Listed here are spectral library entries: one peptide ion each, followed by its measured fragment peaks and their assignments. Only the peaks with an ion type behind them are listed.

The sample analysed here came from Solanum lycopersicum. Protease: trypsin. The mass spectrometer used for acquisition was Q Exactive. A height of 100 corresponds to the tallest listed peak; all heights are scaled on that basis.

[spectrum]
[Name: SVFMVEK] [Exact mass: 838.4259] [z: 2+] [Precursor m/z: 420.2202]
m/z (Th)	height %	assignment
120.08	29	Imm-F
129.10	13	y1-H2O
130.09	6	y1-NH3
147.11	14	y1
159.11	100	a2
187.11	12	b2
201.12	6	int VE-CO
229.12	5	int VE
231.12	2	int MV
251.12	16	int FM-CO
258.14	16	y2-H2O
276.16	13	y2
279.12	22	int FM
360.16	2	int MVE
375.22	13	y3
378.19	4	int VFM
506.27	12	y4
653.33	23	y5
Match confidence: 99%

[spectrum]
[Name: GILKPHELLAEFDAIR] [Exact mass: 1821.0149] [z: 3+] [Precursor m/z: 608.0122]
m/z (Th)	height %	assignment
110.07	12	Imm-H
120.08	34	Imm-F
143.12	72	a2
171.11	26	b2
175.12	23	y1
207.12	5	int PH-CO
235.12	20	int PH
242.19	4	int LK
263.10	4	int FD
323.70	26	b6²⁺
359.24	31	y3
388.23	72	b7²⁺
444.77	31	b8²⁺
474.27	20	y4
477.25	13	int PHEL
590.33	5	int PHELL
621.34	42	y5
646.40	19	b6
657.34	4	y11²⁺
661.37	4	int PHELLA
705.87	16	y12²⁺
750.38	44	y6
775.44	19	b7
821.41	100	y7
888.52	5	b8
934.50	50	y8
1047.58	23	y9
1159.61	4	y10-NH3
1176.63	16	y10
Match confidence: 99%

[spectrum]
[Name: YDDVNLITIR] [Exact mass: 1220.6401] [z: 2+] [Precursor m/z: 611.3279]
m/z (Th)	height %	assignment
136.08	100	Imm-Y
158.09	2	y1-NH3
175.12	22	y1
187.14	2	int IT-CO
215.14	5	int IT
228.14	5	int NL
251.10	20	a2
271.18	2	y2-NH3
279.10	21	b2
288.20	5	y2
329.15	5	int DVN
372.22	4	y3-NH3
389.25	21	y3
394.12	38	b3
502.33	28	y4
615.42	17	y5
712.44	5	y6-NH3
729.46	67	y6
828.53	22	y7
943.56	43	y8
1041.56	2	y9-NH3
1058.58	31	y9
Match confidence: 99%